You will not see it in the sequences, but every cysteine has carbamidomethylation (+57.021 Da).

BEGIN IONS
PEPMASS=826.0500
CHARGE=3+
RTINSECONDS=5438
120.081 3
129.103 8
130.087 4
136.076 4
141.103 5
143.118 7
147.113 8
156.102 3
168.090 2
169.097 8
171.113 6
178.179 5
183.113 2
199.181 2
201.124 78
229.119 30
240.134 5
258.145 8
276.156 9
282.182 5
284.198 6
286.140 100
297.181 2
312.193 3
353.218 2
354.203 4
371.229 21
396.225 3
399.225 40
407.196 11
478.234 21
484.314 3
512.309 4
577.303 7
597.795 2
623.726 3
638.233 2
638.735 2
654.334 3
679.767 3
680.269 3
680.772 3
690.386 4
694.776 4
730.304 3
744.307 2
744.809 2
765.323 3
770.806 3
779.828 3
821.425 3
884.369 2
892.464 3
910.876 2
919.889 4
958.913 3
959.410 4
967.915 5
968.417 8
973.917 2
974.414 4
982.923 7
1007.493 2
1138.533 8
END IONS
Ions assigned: none made
Peptide candidates: none found

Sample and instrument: The sample was digested using trypsin. MS instrument: Orbitrap Fusion Lumos | fragmentation: HCD.